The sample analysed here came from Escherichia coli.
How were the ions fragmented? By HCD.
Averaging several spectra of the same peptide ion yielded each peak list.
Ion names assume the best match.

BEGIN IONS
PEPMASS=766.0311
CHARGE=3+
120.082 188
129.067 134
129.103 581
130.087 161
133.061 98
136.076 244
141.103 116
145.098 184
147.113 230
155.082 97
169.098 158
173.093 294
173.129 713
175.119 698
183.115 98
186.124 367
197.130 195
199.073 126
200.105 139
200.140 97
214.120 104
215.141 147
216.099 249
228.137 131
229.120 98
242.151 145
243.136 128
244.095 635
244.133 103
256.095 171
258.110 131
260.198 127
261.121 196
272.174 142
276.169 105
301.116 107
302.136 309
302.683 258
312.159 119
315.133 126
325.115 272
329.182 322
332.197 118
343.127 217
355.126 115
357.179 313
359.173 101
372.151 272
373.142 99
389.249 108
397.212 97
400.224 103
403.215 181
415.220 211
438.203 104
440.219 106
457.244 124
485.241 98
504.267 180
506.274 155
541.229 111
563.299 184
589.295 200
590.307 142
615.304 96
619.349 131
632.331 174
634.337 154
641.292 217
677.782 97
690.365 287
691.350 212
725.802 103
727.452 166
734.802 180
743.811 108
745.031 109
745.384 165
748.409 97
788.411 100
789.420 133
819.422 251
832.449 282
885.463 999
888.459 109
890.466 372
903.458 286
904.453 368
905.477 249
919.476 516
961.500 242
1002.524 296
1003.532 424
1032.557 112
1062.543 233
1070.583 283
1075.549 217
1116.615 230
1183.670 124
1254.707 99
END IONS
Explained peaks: 147.113 = y1, 260.198 = y2, 389.249 = y3, 504.267 = y4, 632.331 = y5, 832.449 = y7, 919.476 = y8, 1032.557 = y9, 329.182 = b3, 400.224 = b4, 129.103 = y1-H2O, 130.087 = y1-NH3, 186.124 = y3-H2O^2, 615.304 = y5-NH3, 183.115 = b2-H2O, 312.159 = b3-NH3, 173.129 = a2
Peptide matches:
1) TVQASTGTNSDSDLSSIQDEIK (prob. 99%)
PTMs: none | Theoretical neutral mass: 2295.0714 Da | Explained intensity: 21% | Cleavages seen: 10 of 21